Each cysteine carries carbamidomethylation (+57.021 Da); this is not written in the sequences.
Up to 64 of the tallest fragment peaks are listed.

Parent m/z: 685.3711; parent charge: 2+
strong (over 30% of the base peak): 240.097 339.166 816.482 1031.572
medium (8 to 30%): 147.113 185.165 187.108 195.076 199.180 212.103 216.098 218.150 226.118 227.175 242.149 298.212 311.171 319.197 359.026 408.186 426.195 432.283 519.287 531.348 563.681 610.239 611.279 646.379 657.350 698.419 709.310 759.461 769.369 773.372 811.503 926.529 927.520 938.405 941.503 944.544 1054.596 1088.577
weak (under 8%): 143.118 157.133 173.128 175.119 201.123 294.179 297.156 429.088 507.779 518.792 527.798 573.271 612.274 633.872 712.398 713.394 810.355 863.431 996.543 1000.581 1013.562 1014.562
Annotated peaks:
y8+: 816.482
b2+: 240.097
y10+: 1031.572
b3+: 339.166
y3+: 319.197
a3+: 311.171
y9-NH3+: 927.520
y6+: 646.379
y9-H2O+: 926.529
y4+: 432.283
b6+: 611.279
y9+: 944.544
b4+: 426.195
y1+: 147.113
y7+: 759.461
int. VS: 187.108
a2+: 212.103
b4-H2O+: 408.186
y2+: 218.150
y5+: 531.348
int. SQ: 216.098
y10-H2O+ isotope: 1014.562
y10-H2O+: 1013.562
y10-NH3++: 507.779
y2-NH3+: 201.123
Possible identities: {"[Gln->pyro-Glu]-QQVSQGLDVLTAK": "secure"}
Modifications: cyclisation to pyroglutamate on the N-terminus | Molecular formula: C59H100N16O21 | Monoisotopic mass: 1368.7249 Da | Bonds covered: 11 of 12 | From protein: Vinculin (VCL, P18206) | Taxon: Homo sapiens | Observed mass: 1368.728 Da | Stretches of unproven order: Q1-Q2

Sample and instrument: The analysed material came from Homo sapiens. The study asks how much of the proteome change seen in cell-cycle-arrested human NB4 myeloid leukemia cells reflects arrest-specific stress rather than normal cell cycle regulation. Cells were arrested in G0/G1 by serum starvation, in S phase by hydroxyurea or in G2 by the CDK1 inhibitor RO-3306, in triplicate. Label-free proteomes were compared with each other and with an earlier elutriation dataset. Experimental condition: strain: NB4; material: cells; medium: RPMI-1640; method: label-free nanoLC-MS/MS, Q Exactive, Top10 HCD. The method of fragmentation was HCD.